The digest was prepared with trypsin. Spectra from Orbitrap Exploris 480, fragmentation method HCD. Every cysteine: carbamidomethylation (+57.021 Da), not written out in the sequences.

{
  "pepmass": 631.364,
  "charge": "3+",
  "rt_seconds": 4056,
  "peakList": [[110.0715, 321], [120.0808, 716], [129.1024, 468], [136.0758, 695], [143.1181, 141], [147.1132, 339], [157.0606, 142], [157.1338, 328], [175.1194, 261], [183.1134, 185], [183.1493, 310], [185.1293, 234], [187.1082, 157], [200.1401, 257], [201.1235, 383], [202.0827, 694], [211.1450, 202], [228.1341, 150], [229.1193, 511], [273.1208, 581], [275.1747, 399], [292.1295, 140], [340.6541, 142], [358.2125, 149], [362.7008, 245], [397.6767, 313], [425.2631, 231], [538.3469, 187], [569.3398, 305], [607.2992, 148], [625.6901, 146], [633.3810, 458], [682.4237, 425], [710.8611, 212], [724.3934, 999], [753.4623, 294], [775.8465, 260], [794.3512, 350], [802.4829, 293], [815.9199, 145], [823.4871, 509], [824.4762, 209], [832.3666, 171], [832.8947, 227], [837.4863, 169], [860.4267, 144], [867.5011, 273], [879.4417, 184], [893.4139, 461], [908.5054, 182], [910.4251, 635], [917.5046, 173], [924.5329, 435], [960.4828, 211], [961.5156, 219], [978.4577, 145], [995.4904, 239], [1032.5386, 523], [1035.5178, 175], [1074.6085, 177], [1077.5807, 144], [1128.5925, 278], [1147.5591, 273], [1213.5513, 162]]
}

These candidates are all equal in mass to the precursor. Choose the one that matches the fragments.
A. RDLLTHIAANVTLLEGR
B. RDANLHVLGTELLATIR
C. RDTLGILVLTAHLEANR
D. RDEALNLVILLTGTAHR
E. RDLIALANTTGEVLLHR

Result: E, RDLIALANTTGEVLLHR. Matches (b and y ions) = 1 for A, 2 for B, 1 for C, 2 for D and 9 for E.

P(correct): 0.99
Annotated peaks: 110.0715 [immonium H]; 175.1194 [y1]; 425.2631 [y3]; 538.3469 [y4]; 569.3398 [b5]; 625.6901 [parent-NH3+++]; 682.4237 [b6]; 753.4623 [b7]; 823.4871 [y7]; 867.5011 [b8]; 924.5329 [y8]